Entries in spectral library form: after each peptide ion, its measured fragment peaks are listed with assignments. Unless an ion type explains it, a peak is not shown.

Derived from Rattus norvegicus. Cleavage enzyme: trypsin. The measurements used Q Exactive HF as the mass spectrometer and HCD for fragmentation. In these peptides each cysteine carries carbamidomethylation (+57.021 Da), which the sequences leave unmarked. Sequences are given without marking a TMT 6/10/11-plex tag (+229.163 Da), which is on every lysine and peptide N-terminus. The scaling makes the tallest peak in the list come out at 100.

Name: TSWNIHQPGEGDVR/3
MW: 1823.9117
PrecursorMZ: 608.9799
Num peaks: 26
101.0718 6 immonium Q
110.0718 100 immonium H
158.0931 4 y1-NH3
175.1197 18 y1
230.1708 47 tag ion
257.1605 5 y2-NH3
266.1243 14 internal HQ
274.1875 87 y2
418.2484 5 b2
420.2054 5 y8-H2O²⁺
446.2344 5 y4
456.1733 11 internal PGEGD
484.7631 12 b6²⁺
548.7930 14 b7²⁺
604.3270 6 b3
632.3010 7 y6
690.3746 6 a4
718.3743 51 b4
729.3533 86 y7
767.8631 7 b12-NH3²⁺
803.4679 13 a5
831.4586 56 b5
840.3911 10 y8-NH3
857.4131 14 y8
968.5148 12 b6
994.4662 7 y9
Confidence in the match: very high, 99%